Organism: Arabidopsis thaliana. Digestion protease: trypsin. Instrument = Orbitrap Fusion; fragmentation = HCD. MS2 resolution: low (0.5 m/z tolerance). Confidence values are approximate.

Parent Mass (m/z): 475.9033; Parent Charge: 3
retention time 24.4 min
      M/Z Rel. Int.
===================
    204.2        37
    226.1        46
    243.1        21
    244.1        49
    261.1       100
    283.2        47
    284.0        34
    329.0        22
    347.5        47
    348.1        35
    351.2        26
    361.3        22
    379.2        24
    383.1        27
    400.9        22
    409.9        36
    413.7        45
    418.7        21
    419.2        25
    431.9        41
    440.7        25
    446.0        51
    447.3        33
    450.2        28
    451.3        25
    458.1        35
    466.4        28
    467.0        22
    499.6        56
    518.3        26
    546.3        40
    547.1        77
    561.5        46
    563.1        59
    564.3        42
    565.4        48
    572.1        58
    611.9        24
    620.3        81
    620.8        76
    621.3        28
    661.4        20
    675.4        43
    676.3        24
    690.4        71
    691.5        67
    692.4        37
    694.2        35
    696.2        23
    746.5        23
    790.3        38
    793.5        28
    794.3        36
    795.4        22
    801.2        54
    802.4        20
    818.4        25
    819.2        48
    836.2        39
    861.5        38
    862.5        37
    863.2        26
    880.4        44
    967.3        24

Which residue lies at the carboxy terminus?
K, that is, lysine.

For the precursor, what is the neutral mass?
1424.688 Da, obtained as 3 × (m/z − 1.00728).

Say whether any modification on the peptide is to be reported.
No, none.

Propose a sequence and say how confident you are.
{"VSPGSHADEVSVNK": 0.99}

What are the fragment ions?
y2-H2O at 243.1; y2 at 261.1; b6^2 at 283.2; b9^2 at 440.7; y4 at 447.3; y5 at 546.3; y11^2 at 572.1; y12^2 at 620.3; y6 at 675.4; y6 M+1 at 676.3; y7 at 790.3; y8 at 861.5; b9 at 880.4

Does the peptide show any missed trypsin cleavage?
None present.